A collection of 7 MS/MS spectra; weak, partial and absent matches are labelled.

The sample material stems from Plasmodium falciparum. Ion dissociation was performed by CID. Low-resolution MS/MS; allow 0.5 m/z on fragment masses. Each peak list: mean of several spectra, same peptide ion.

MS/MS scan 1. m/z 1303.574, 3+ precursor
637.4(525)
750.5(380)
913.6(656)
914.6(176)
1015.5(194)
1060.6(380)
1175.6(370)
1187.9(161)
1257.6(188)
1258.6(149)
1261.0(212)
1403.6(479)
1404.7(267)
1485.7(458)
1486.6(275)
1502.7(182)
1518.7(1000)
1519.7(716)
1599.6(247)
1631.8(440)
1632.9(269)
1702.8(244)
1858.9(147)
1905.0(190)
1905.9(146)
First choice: T[Phospho]KTFNVEDEEVLNEEFSDALDDNNFYINNYVK [low]; or TKT[Phospho]FNVEDEEVLNEEFSDALDDNNFYINNYVK [very low]; or TKTFNVEDEEVLNEEFS[Phospho]DALDDNNFYINNYVK [very low]
Peak assignments, assuming the first: {"637.4": "y5", "750.5": "y6", "913.6": "y7", "914.6": "y7 isotope", "1015.5": "b8", "1060.6": "y8", "1175.6": "b10-H3PO4", "1403.6": "y11", "1404.7": "y11 isotope", "1485.7": "b12", "1486.6": "b12 isotope", "1518.7": "y12", "1519.7": "y12 isotope", "1599.6": "b13", "1631.8": "y13", "1632.9": "y13 isotope", "1702.8": "y14", "1905.0": "y16", "1905.9": "y16 isotope"}

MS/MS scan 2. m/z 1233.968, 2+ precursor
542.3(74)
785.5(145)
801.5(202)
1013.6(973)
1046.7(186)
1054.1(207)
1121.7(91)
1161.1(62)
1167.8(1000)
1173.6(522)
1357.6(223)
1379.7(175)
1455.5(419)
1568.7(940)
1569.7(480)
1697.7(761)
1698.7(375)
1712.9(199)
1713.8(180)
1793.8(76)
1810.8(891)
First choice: YNTYDKDIC[Carbamidomethyl]S[Phospho]DIELT[Phospho]DIDN [moderate]; or YNTY[Phospho]DKDIC[Carbamidomethyl]SDIELT[Phospho]DIDN [very low]; or YNT[Phospho]YDKDIC[Carbamidomethyl]SDIELT[Phospho]DIDN [very low]
Peak assignments, assuming the first: {"542.3": "b4", "785.5": "b6", "801.5": "y7-H3PO4", "1013.6": "b8", "1046.7": "y17-H3PO4 2+", "1054.1": "b16 2+", "1173.6": "b9", "1357.6": "b11-H3PO4", "1455.5": "b11", "1568.7": "b12", "1569.7": "b12 isotope", "1697.7": "b13", "1698.7": "b13 isotope", "1712.9": "y14-H3PO4 or b14-H3PO4", "1810.8": "y14"}

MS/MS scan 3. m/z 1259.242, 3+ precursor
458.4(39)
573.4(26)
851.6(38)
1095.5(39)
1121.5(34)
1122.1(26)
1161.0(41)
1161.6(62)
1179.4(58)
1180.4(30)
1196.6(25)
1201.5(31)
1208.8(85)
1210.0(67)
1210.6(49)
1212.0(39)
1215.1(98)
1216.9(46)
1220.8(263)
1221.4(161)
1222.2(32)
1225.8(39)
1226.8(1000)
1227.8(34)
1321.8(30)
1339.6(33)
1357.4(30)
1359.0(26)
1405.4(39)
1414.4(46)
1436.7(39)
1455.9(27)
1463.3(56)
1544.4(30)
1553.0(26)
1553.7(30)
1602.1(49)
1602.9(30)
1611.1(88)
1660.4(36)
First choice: RLNSTQS[Phospho]TMNIEGNINNEKDDIIEDYDDGLIR [low]; or RLNSTQST[Phospho]MNIEGNINNEKDDIIEDYDDGLIR [very low]; or RLNS[Phospho]TQSTMNIEGNINNEKDDIIEDYDDGLIR [very low]; or RLNST[Phospho]QSTMNIEGNINNEKDDIIEDYDDGLIR [very low]
Peak assignments, assuming the first: {"458.4": "y4", "573.4": "y5", "851.6": "y7", "1095.5": "y9", "1121.5": "b20-H3PO4 2+", "1161.0": "y20 2+", "1179.4": "b21-H3PO4 2+", "1196.6": "b10-NH3", "1208.8": "y10", "1225.8": "y21 2+", "1226.8": "prec-H3PO4 3+", "1321.8": "y11", "1414.4": "b25-H3PO4 2+", "1436.7": "y12", "1463.3": "b25 2+", "1611.1": "b28-H3PO4 2+"}

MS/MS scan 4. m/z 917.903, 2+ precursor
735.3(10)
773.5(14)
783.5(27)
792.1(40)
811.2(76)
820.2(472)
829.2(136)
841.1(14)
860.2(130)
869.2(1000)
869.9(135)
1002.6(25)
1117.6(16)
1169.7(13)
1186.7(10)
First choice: PGS[Phospho]TKS[Phospho]DTKLENEIR [low]; or PGST[Phospho]KS[Phospho]DTKLENEIR [very low]; or PGS[Phospho]T[Phospho]KSDTKLENEIR [very low]
Peak assignments, assuming the first: {"735.3": "b7-H3PO4", "773.5": "y6", "792.1": "y13-H3PO4 2+", "820.2": "y14-H3PO4 2+", "869.2": "prec-H3PO4 2+", "1002.6": "y8", "1186.7": "y10-H3PO4"}

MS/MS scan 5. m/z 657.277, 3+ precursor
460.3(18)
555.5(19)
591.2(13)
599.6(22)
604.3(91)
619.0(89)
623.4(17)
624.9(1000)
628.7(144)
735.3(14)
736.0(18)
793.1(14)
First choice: TGEDYKS[Phospho]DKENYSPTR [low]; or TGEDYKSDKENYS[Phospho]PTR [very low]; or T[Phospho]GEDYKSDKENYSPTR [very low]; or TGEDY[Phospho]KSDKENYSPTR [very low]
Peak assignments, assuming the first: {"599.6": "b15 3+", "624.9": "prec-H3PO4 3+"}

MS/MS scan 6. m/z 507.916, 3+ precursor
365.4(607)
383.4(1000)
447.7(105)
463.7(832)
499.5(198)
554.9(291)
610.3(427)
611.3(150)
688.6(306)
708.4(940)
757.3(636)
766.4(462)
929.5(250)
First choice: KLGS[Phospho]GSFGDIYVAK [low]; or KLGSGS[Phospho]FGDIYVAK [very low]
Peak assignments, assuming the first: {"383.4": "y7 2+", "447.7": "y8-H2O 2+", "610.3": "b6", "611.3": "b6 isotope", "688.6": "b13 2+", "708.4": "y6", "757.3": "b7", "929.5": "b9"}

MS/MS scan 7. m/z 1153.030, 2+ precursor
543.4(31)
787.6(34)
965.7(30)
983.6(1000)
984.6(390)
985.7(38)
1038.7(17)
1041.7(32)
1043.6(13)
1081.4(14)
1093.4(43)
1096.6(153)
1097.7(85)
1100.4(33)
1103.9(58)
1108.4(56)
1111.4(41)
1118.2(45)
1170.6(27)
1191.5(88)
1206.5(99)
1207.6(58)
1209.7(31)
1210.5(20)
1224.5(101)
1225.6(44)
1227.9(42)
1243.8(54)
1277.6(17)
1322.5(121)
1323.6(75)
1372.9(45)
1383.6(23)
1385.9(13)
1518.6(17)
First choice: S[Phospho]VSFSSEEEFIPVDEPVSLK [very low]; or SVS[Phospho]FSSEEEFIPVDEPVSLK [very low]; or SVSFS[Phospho]SEEEFIPVDEPVSLK [very low]; or SVSFSS[Phospho]EEEFIPVDEPVSLK [very low]
Peak assignments, assuming the first: {"543.4": "y5", "787.6": "y7", "965.7": "y9-H2O", "983.6": "y9", "984.6": "y9 isotope", "1096.6": "y10", "1097.7": "y10 isotope", "1111.4": "b10-H3PO4", "1191.5": "b10-H2O", "1209.7": "b10", "1224.5": "b11-H3PO4", "1243.8": "y11", "1322.5": "b11", "1323.6": "b11 isotope", "1372.9": "y12"}